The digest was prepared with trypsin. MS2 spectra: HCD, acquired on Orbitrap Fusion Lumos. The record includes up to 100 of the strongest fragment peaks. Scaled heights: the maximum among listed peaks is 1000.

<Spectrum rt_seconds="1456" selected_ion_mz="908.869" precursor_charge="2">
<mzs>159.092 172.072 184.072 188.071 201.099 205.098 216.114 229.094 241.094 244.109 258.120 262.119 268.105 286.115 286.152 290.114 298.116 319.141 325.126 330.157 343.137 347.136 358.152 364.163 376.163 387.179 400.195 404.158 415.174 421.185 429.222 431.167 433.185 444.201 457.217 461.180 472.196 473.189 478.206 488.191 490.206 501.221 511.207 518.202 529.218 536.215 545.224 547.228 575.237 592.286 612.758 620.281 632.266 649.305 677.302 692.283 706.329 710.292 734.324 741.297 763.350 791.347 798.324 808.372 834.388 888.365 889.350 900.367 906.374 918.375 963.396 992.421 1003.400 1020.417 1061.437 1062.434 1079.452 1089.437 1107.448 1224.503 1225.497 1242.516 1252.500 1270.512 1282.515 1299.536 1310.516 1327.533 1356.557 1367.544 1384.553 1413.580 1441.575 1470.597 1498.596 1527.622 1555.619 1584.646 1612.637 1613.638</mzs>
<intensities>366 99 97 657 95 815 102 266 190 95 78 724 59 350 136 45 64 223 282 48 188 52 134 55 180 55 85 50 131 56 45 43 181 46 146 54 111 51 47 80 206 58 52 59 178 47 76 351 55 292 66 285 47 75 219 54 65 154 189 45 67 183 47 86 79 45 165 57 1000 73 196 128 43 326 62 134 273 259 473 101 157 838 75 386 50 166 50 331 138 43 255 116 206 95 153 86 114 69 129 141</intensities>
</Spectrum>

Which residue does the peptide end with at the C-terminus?
Residue: tryptophan (W).

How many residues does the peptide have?
It has 21 residues.

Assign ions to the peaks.
205.10 y1 +W, 262.12 y2 +G, 319.14 y3 +G, 376.16 y4 +G, 433.19 y5 +G, 490.21 y6 +G, 547.23 y7 +G, 710.29 y8 +Y, 286.15 b2 +RE, 400.20 b4 +GG, 457.22 b5 +G, 620.28 b6 +Y, 677.30 b7 +G, 734.32 b8 +G, 791.35 b9 +G, 906.37 b10 +D, 963.40 b11 +G, 1020.42 b12 +G, 1107.45 b13 +S, 1270.51 b14 +Y, 1327.53 b15 +G, 1384.55 b16 +G, 1441.58 b17 +G, 1498.60 b18 +G, 1555.62 b19 +G, 1612.64 b20 +G, 244.11 y2-H2O, 358.15 y4-H2O, 888.37 b10-H2O, 889.35 b10-NH3, 1089.44 b13-H2O, 545.22 b13-H2O^2, 1252.50 b14-H2O, 1310.52 b15-NH3, 429.22 a5, 592.29 a6, 649.31 a7, 706.33 a8, 763.35 a9, 992.42 a12, 1079.45 a13, 1242.52 a14, 1299.54 a15, 1356.56 a16, 1413.58 a17, 1470.60 a18, 1527.62 a19, 1584.65 a20, 172.07 internal-GGG, 229.09 internal-GGGG, 159.09 imm. W, 1613.64 b20 isotope

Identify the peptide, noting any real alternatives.
REGGGYGGGDGGSYGGGGGGW (0.99)

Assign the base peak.
The signal at m/z 906.374 is annotated b10: the first 10 residues (REGGGYGGGD), charge 1+.

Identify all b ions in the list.
b2, b4, b5, b6, b7, b8, b9, b10, b11, b12, b13, b14, b15, b16, b17, b18, b19 and b20.